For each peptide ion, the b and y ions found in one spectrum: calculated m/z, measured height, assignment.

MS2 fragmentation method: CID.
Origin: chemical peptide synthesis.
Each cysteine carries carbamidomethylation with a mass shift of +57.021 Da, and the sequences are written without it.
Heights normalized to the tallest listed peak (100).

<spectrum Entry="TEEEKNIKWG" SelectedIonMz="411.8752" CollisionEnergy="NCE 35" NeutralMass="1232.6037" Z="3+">
<mzs>231.10 252.15 262.12 309.14 309.17 360.14 366.16 373.22 390.21 422.71 437.74 489.18 502.26 503.30 566.79 579.79 617.28 617.34 731.32 745.44 844.40 874.48</mzs>
<intensities>32 1 10 8 8 16 9 10 32 2 18 9 100 48 53 23 9 9 3 2 1 1</intensities>
<ion>"b2" "y4^2" "y2" "b5^2" "y5^2" "b3" "b6^2" "y6^2" "y3" "b7^2" "y7^2" "b4" "y8^2" "y4" "y9^2" "b9^2" "b5" "y5" "b6" "y6" "b7" "y7"</ion>
</spectrum>

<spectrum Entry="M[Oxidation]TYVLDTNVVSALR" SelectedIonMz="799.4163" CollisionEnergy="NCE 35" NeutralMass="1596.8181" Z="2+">
<mzs>249.09 288.20 359.24 412.15 430.25 446.27 511.22 544.31 545.34 624.31 644.41 675.37 739.33 758.45 840.38 859.50 954.42 974.53 1053.49 1087.61 1152.56 1186.68 1239.59 1310.63 1349.74 1423.71 1450.79</mzs>
<intensities>8 4 6 21 1 34 25 1 26 12 8 5 9 20 5 27 3 75 12 100 16 40 4 2 12 7 1</intensities>
<ion>"b2" "y2" "y3" "b3" "y8^2" "y4" "b4" "y10^2" "y5" "b5" "y6" "y12^2" "b6" "y7" "b7" "y8" "b8" "y9" "b9" "y10" "b10" "y11" "b11" "b12" "y12" "b13" "y13"</ion>
</spectrum>

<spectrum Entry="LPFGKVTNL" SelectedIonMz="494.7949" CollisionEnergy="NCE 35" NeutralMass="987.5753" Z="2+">
<mzs>211.14 246.14 272.17 316.19 347.19 358.21 372.23 389.73 415.23 429.25 438.25 446.26 543.33 574.36 631.38 642.40 743.45 778.45 857.49 875.50</mzs>
<intensities>7 3 1 2 4 6 5 6 11 52 100 2 1 2 9 3 6 23 11 4</intensities>
<ion>"b2" "y2" "b5^2" "y6^2" "y3" "b3" "b7^2" "y7^2" "b4" "b8^2" "y8^2" "y4" "b5" "y5" "y6" "b6" "b7" "y7" "b8" "y8"</ion>
</spectrum>

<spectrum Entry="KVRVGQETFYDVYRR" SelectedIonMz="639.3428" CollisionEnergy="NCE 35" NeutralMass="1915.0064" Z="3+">
<mzs>192.64 228.17 242.17 247.65 297.18 331.22 334.71 354.69 384.27 399.24 436.22 449.76 483.34 494.28 509.76 523.29 540.36 560.28 593.35 604.82 662.34 668.42 688.83 708.38 711.87 717.34 766.88 793.40 797.46 844.93 871.44 871.45 894.46 898.51 1018.51 1045.58 1119.56 1208.64 1248.60 1323.67 1376.66 1422.74 1532.75 1585.80</mzs>
<intensities>1 1 3 3 100 4 2 11 7 5 13 7 6 11 21 13 11 77 16 17 13 7 3 14 5 23 51 91 34 18 89 89 11 6 4 6 1 2 1 32 1 1 1 1</intensities>
<ion>"b3^2" "b2" "b4^2" "y3^2" "y4^2" "y2" "b6^2" "y5^2" "b3" "b7^2" "y6^2" "b8^2" "b4" "y3" "y7^2" "b9^2" "b5" "y8^2" "y4" "b10^2" "b11^2" "b6" "y10^2" "y5" "b12^2" "y11^2" "y12^2" "b13^2" "b7" "y13^2" "y6" "b14^2" "y14^2" "b8" "y7" "b9" "y8" "b10" "y9" "b11" "y10" "b12" "y12" "b13"</ion>
</spectrum>

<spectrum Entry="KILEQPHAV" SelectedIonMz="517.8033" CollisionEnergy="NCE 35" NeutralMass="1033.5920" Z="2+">
<mzs>189.12 212.12 242.19 276.15 326.18 355.22 355.27 397.21 423.75 453.76 459.26 484.31 551.29 612.37 680.34 709.42 793.42 846.48 906.50 917.52</mzs>
<intensities>3 1 4 1 7 4 4 1 100 2 64 15 12 10 12 3 46 8 27 1</intensities>
<ion>"y2" "y4^2" "b2" "y5^2" "y3" "b6^2" "b3" "y7^2" "b7^2" "y8^2" "b8^2" "b4" "y5" "b5" "y6" "b6" "y7" "b7" "y8" "b8"</ion>
</spectrum>

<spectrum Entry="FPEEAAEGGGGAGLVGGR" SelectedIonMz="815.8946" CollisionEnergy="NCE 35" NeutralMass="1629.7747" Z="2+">
<mzs>232.14 245.13 289.16 374.17 388.23 501.31 503.21 529.27 558.34 574.25 629.31 629.37 645.29 686.39 693.83 742.36 743.42 774.33 800.44 831.35 857.46 888.37 945.39 986.50 1002.42 1057.54 1073.45 1128.58 1130.47 1243.56 1257.62 1342.63 1386.66 1399.65 1456.67 1483.71</mzs>
<intensities>1 3 13 5 11 4 8 2 23 12 10 10 15 17 2 29 21 33 25 5 100 5 4 56 3 51 8 34 3 5 16 15 11 2 1 1</intensities>
<ion>"y2" "b2" "y3" "b3" "y4" "y5" "b4" "y13^2" "y6" "b5" "y15^2" "y7" "b6" "y8" "y16^2" "y17^2" "y9" "b7" "y10" "b8" "y11" "b9" "b10" "y12" "b11" "y13" "b12" "y14" "b13" "b14" "y15" "b15" "y16" "b16" "b17" "y17"</ion>
</spectrum>

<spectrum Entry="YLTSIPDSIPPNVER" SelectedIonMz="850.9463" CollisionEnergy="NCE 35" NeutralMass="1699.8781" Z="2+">
<mzs>277.15 304.16 378.20 403.23 456.25 465.23 517.27 562.29 578.32 614.33 618.83 662.35 675.37 711.38 769.41 790.40 824.46 877.43 911.49 990.51 1026.52 1087.57 1123.57 1184.62 1236.66 1298.66 1323.69 1397.73 1424.74 1526.77</mzs>
<intensities>1 1 1 1 1 1 1 2 15 1 1 1 1 60 1 1 3 1 3 10 1 1 100 1 1 1 1 1 1 1</intensities>
<ion>"b2" "y2" "b3" "y3" "y8^2" "b4" "y4" "y10^2" "b5" "y5" "y11^2" "y12^2" "b6" "y6" "y14^2" "b7" "y7" "b8" "y8" "b9" "y9" "b10" "y10" "b11" "y11" "b12" "y12" "b13" "y13" "b14"</ion>
</spectrum>

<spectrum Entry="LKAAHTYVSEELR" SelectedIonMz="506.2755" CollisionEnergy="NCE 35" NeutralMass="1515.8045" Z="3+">
<mzs>157.12 175.12 192.63 209.13 242.19 261.16 273.65 288.20 311.69 313.22 317.16 366.70 384.26 393.22 417.25 442.75 448.23 486.27 498.75 521.32 546.29 550.79 567.28 602.80 615.31 622.37 633.32 638.32 671.85 702.37 732.39 785.43 884.50 895.45 971.53 996.50 1229.62</mzs>
<intensities>1 1 1 1 7 1 1 19 4 1 3 2 9 20 6 34 1 6 3 9 7 5 8 5 17 4 43 100 3 17 28 3 3 6 1 3 1</intensities>
<ion>"b3^2" "y1" "b4^2" "y3^2" "b2" "b5^2" "y4^2" "y2" "b6^2" "b3" "y5^2" "y6^2" "b4" "b7^2" "y3" "b8^2" "y7^2" "b9^2" "y8^2" "b5" "y4" "b10^2" "y9^2" "y10^2" "b11^2" "b6" "y5" "y11^2" "b12^2" "y12^2" "y6" "b7" "b8" "y7" "b9" "y8" "b11"</ion>
</spectrum>